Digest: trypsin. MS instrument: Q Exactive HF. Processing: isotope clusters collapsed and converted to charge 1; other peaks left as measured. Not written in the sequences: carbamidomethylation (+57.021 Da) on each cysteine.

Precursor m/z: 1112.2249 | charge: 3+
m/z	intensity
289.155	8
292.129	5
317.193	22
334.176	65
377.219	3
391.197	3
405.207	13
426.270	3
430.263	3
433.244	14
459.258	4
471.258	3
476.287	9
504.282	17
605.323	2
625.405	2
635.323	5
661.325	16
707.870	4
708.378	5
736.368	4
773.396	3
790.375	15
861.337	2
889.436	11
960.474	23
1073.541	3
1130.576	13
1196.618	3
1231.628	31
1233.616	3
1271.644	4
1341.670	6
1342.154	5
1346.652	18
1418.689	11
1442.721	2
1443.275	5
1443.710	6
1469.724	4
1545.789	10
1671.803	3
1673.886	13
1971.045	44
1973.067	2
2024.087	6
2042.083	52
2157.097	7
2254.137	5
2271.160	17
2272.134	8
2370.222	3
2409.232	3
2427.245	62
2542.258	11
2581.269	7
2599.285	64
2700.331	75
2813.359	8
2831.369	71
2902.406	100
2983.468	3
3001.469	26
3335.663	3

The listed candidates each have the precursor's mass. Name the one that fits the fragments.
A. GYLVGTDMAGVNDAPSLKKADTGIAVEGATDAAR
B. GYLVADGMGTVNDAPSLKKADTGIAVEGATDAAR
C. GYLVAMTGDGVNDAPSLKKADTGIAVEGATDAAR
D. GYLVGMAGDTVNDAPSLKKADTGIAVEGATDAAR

C - GYLVAMTGDGVNDAPSLKKADTGIAVEGATDAAR.

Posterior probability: 0.99
Fragment ions: [(317.193, "y3"), (661.325, "y7"), (790.375, "y8"), (889.436, "y9"), (960.474, "y10"), (1130.576, "y12"), (1231.628, "y13"), (1346.652, "y14"), (1545.789, "y16"), (773.396, "y16++"), (1673.886, "y17"), (1971.045, "y20"), (2042.083, "y21"), (2157.097, "y22"), (2271.160, "y23"), (2370.222, "y24"), (2427.245, "y25"), (2542.258, "y26"), (1271.644, "y26++"), (2599.285, "y27"), (2700.331, "y28"), (2831.369, "y29"), (2902.406, "y30"), (3001.469, "y31"), (334.176, "b3"), (433.244, "b4"), (504.282, "b5"), (635.323, "b6"), (736.368, "b7"), (2024.087, "y21-H2O"), (2254.137, "y23-NH3"), (2409.232, "y25-H2O"), (2581.269, "y27-H2O"), (1341.670, "y28-H2O++"), (1342.154, "y28-NH3++"), (2813.359, "y29-H2O"), (1442.721, "y30-H2O++"), (2983.468, "y31-H2O"), (1443.710, "b30-NH3++"), (476.287, "a5"), (708.378, "a7"), (426.270, "internal PSLK"), (625.405, "internal PSLKKA")]